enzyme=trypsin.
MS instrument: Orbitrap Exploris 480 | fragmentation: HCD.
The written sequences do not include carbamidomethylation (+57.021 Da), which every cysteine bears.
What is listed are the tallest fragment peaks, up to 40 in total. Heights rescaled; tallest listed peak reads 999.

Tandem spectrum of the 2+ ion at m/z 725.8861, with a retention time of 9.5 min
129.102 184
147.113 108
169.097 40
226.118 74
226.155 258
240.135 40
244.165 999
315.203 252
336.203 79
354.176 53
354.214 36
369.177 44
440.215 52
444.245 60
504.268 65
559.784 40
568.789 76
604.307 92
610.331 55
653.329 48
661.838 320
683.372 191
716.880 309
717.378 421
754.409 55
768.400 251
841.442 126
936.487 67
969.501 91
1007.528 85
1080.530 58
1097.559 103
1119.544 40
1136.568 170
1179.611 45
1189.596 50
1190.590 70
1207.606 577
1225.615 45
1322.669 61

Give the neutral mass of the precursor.
The value is 1449.758 Da, the product of (m/z − 1.00728) and 2.

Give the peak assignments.
147.113: y(1) +K | 244.165: y(2) +P | 315.203: y(3) +A | 444.245: y(4) +E | 683.372: y(7) +PAA | 754.409: y(8) +A | 841.442: y(9) +S | 969.501: y(10) +Q | 1097.559: y(11) +Q | 1225.615: y(12) +Q | 1322.669: y(13) +P | 661.838: y(13)^2+ | 226.155: b(2) +KP | 354.214: b(3) +Q | 610.331: b(5) +QQ | 768.400: b(7) +SA | 936.487: b(9) +PA | 1007.528: b(10) +A | 504.268: b(10)^2+ | 1136.568: b(11) +E | 568.789: b(11)^2+ | 1207.606: b(12) +A | 604.307: b(12)^2+ | 129.102: y(1)-H2O | 1080.530: y(11)-NH3 | 653.329: y(13)-NH3^2+ | 336.203: b(3)-H2O | 1119.544: b(11)-NH3 | 559.784: b(11)-H2O^2+ | 1189.596: b(12)-H2O | 1190.590: b(12)-NH3 | 1179.611: a(12) | 716.880: parent-H2O^2+ | 717.378: parent-NH3^2+ | 169.097: internal AP | 226.118: internal PQ | 240.135: internal APA | 354.176: internal PQQ | 369.177: internal PAAE | 440.215: internal PAAEA

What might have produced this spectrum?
{"KPQQQSAPAAEAPK": "near certain, 99%"}

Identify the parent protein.
Small ribosomal subunit protein uS3 (rpsC, A0A2A2UIE7, Streptomyces albidoflavus), residues 246 to 259.